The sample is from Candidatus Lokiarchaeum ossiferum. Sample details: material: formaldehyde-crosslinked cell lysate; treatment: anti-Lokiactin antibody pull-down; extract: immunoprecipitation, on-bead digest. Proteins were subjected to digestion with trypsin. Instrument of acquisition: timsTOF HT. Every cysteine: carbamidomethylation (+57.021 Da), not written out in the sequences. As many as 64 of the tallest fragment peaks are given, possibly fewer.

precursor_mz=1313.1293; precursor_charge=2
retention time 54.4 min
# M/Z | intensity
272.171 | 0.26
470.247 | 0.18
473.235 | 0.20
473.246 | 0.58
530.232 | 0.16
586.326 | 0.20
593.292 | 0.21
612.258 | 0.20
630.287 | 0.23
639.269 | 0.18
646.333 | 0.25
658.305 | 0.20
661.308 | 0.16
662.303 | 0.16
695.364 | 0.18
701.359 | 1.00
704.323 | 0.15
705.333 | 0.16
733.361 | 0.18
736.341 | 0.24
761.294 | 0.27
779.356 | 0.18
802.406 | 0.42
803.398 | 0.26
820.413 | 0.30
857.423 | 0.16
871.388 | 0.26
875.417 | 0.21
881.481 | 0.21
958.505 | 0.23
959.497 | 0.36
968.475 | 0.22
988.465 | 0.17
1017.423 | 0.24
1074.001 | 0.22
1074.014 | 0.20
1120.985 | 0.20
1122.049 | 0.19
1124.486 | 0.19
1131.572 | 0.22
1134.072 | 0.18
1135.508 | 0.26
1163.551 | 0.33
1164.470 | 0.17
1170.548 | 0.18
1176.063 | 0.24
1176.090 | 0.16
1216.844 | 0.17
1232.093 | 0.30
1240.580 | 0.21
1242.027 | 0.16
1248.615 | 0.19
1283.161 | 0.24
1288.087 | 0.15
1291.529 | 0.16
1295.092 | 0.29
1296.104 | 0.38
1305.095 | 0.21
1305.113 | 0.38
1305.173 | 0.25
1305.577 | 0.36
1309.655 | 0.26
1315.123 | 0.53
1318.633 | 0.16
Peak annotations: 272.171 [y2], 473.246 [y4], 586.326 [y5], 701.359 [y6], 802.406 [y7], 958.505 [y9], 1309.655 [y12], 988.465 [y18(2+)], 1074.001 [y20(2+)], 593.292 [b5], 820.413 [b8], 704.323 [b7-NH3], 803.398 [b8-NH3]
Matches:
1) IYTTNGAVADYFSTYGVTDISNPR | 0.90
Mods: none
Molecular formula: C117H173N29O40
Calculated monoisotopic mass: 2624.2395 Da
Error: +1.7 ppm
Matched intensity: 27%
Cleavages seen: 11 of 23
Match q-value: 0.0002
Species: Candidatus Lokiarchaeum